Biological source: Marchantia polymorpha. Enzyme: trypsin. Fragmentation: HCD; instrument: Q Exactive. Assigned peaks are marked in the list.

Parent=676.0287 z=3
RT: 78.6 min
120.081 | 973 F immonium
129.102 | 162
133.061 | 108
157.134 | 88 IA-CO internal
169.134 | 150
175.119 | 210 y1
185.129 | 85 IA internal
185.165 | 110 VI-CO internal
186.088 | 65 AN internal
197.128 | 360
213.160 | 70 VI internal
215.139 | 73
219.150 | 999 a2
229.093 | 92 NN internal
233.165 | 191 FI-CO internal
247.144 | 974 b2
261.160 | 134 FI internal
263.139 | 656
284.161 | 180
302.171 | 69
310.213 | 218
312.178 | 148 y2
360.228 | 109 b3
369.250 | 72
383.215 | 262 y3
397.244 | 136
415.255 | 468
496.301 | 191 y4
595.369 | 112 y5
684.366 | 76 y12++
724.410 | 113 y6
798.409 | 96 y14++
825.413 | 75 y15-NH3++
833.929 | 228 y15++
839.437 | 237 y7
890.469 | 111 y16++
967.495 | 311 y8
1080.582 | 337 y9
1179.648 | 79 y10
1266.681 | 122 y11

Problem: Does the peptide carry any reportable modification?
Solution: No, there is none to report.

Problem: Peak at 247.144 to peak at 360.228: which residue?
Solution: The spacing of 113.084 matches leucine or isoleucine (L/I), whose residue mass is 113.084.

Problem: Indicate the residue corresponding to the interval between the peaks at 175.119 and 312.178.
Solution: A residue mass of 137.059, that of histidine (H), matches the observed gap of 137.059.

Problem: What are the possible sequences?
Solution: VFIANNTSVIQDEVLAHR (almost certain, 99%)